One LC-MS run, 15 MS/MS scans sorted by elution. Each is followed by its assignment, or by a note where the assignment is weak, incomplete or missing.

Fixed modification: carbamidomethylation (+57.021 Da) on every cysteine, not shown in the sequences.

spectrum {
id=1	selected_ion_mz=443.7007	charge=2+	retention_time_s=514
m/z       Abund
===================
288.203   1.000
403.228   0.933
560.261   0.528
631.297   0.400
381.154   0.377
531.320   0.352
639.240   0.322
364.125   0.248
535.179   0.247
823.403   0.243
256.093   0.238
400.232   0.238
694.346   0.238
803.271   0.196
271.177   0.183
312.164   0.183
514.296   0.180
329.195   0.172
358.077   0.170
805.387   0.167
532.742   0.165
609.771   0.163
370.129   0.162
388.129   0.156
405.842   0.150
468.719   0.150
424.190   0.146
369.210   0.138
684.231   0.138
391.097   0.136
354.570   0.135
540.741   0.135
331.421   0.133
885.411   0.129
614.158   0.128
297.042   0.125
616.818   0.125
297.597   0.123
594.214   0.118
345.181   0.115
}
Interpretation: no peptide assigned

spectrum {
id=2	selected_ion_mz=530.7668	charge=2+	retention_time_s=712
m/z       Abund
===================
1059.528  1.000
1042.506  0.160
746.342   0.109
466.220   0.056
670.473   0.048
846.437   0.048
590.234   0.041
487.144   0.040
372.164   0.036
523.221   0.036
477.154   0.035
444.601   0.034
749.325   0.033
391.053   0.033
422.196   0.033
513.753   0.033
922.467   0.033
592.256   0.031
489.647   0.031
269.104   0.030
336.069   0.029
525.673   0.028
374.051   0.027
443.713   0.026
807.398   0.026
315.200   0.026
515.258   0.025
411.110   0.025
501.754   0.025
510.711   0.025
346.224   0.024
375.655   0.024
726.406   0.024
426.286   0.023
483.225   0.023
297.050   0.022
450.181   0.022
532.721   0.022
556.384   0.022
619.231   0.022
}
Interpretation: unidentified

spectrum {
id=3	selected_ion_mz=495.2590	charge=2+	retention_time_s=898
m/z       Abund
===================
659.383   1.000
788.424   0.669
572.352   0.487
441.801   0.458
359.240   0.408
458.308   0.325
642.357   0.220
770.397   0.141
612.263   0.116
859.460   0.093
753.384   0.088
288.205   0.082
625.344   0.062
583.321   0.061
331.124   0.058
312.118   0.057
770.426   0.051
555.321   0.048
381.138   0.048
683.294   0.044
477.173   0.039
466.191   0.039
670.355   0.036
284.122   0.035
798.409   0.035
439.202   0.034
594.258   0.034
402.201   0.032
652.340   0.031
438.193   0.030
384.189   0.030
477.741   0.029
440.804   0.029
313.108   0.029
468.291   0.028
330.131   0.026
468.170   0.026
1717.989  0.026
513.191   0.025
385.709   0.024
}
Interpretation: unidentified
Seems to contain ions of: EAESNVAIR/2 at m/z 494.76, with y2+ = 288.205 | b3+ = 330.131 | y3+ = 359.240 | y4+ = 458.308 | y5+ = 572.352 | y6+ = 659.383 | y7+ = 788.424 | y8+ = 859.460

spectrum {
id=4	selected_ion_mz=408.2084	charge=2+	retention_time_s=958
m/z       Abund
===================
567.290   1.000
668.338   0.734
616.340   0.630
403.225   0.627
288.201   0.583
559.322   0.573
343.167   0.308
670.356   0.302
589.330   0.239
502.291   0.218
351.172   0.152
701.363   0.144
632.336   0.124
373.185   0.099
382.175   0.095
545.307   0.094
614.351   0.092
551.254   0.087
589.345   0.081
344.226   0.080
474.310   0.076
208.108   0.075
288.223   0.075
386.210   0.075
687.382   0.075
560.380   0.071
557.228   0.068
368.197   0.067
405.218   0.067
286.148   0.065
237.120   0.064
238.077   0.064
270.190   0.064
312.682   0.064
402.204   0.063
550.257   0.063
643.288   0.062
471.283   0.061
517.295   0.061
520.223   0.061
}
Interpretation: FTYATGR (confidence 40%) / other (confidence 60%)
Explained peaks: y5+ = 567.290 | y6+ = 668.338 | y4-H2O+ = 386.210 | y5-NH3+ = 550.257

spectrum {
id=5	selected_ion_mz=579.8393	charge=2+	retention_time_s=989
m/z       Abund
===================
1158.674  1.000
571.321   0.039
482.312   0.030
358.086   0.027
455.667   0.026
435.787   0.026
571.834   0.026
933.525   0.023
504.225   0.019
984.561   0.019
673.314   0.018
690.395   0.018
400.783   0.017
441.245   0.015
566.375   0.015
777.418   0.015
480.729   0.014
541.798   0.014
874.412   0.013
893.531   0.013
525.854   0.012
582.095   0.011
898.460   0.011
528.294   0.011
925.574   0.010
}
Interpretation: no peptide assigned

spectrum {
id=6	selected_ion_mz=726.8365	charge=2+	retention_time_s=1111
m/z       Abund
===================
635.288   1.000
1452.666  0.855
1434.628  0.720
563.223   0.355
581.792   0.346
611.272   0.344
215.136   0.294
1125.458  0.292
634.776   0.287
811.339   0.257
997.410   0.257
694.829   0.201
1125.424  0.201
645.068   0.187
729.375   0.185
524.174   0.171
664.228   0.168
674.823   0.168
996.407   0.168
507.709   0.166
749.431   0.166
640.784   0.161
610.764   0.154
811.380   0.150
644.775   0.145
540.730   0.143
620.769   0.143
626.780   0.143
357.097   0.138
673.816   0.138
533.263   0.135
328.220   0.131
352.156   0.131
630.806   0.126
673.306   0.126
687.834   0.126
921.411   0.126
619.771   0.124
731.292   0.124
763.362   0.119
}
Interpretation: no confident match

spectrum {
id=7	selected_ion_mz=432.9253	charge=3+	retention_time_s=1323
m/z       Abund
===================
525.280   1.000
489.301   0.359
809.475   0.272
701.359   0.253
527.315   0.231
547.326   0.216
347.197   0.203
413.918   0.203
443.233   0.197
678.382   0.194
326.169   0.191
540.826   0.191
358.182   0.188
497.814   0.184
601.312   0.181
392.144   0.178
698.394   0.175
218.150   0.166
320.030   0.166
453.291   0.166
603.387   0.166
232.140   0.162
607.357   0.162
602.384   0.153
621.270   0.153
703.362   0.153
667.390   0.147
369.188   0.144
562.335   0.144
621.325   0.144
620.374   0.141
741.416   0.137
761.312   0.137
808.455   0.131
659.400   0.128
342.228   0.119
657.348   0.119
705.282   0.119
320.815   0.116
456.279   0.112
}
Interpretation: none found

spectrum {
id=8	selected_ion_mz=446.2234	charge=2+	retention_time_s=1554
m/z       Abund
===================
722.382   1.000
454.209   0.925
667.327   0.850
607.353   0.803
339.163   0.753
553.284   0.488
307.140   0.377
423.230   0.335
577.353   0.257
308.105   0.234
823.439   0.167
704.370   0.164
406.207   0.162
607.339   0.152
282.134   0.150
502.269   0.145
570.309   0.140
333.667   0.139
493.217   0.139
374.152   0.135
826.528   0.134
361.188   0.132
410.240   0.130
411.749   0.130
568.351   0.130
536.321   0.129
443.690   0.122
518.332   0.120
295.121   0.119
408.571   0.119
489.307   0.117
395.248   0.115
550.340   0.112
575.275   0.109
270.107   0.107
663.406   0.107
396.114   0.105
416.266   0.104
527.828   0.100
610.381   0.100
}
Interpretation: unknown

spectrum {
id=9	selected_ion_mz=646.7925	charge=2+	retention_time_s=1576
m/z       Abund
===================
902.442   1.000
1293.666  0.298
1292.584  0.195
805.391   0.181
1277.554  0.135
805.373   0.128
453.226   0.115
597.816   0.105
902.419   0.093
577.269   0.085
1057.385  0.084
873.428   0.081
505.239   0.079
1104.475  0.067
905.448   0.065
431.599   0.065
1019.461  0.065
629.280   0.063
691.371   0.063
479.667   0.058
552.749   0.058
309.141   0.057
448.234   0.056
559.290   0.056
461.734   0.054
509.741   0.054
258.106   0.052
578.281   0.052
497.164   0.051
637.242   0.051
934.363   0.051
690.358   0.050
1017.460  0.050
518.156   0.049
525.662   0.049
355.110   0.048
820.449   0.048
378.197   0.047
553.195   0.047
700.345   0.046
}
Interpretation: no confident match

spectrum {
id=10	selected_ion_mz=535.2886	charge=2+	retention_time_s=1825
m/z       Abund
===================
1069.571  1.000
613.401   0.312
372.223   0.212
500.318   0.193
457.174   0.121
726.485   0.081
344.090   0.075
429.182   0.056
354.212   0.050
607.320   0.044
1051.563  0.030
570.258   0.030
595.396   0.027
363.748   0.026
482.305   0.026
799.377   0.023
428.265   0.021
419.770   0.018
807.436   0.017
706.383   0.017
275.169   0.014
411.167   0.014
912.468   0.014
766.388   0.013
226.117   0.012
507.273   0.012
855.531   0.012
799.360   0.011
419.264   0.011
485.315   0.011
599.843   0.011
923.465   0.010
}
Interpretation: none found

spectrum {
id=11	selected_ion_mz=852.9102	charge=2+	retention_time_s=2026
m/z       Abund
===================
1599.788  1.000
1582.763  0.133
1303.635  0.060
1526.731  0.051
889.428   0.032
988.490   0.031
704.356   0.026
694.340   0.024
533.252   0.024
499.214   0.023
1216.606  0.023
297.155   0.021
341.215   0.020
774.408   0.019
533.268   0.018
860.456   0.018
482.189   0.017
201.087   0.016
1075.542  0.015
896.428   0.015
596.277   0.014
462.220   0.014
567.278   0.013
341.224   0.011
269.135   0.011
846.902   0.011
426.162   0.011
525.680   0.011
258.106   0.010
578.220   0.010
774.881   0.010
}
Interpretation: unidentified

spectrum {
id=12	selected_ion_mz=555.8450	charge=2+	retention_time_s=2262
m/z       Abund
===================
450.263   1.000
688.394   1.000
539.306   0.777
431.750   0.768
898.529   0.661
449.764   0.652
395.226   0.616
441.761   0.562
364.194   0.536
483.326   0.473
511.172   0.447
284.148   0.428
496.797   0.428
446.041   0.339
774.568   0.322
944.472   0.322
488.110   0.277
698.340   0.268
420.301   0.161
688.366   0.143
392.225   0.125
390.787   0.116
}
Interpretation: none found

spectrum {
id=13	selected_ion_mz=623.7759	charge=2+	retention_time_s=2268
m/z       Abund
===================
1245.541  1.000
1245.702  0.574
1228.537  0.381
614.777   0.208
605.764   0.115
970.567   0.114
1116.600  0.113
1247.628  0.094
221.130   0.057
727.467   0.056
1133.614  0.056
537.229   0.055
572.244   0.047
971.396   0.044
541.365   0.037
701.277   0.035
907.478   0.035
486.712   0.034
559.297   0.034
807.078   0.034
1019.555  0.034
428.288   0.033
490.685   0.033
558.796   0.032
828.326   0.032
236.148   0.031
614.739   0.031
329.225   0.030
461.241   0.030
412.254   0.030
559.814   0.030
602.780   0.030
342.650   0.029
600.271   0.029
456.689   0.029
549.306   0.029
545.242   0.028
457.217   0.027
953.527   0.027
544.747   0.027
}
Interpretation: not identified

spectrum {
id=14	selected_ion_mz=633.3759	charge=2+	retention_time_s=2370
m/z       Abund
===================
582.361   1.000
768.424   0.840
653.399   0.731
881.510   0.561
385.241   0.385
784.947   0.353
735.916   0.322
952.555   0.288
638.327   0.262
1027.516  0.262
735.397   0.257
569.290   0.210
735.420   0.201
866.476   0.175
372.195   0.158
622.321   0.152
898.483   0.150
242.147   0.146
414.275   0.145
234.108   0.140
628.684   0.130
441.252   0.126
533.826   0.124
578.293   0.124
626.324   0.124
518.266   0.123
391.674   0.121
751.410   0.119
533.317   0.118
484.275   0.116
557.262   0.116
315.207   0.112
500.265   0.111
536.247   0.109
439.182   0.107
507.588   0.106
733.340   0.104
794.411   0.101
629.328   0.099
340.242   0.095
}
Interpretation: unidentified

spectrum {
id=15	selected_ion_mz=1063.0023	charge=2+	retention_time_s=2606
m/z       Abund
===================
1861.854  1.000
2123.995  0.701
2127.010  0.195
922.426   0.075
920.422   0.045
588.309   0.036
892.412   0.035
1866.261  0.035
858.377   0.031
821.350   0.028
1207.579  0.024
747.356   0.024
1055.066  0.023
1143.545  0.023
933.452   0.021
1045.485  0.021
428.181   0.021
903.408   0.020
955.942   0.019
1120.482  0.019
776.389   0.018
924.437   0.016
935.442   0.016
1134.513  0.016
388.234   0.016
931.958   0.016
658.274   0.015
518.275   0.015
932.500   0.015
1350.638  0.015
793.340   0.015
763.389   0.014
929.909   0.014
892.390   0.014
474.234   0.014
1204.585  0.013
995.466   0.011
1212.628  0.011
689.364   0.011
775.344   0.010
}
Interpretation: no confident match
Seems to contain ions of: YVPGGTDMVAELDSTAENVR/2 at m/z 1062.50, with b5+ = 474.234 | y5+ = 588.309 | y7+ = 776.389 | b8+ = 821.350 | b9+ = 920.422 | y11+ = 1204.585 | y18+ = 1861.854

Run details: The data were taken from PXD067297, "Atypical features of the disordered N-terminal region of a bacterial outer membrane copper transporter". Sampled organism(s): Caulobacter vibrioides NA1000. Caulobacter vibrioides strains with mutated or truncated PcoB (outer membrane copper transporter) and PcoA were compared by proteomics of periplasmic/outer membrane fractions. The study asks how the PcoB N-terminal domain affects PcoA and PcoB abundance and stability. The digesting enzyme was trypsin. For these measurements the instrument was timsTOF Pro.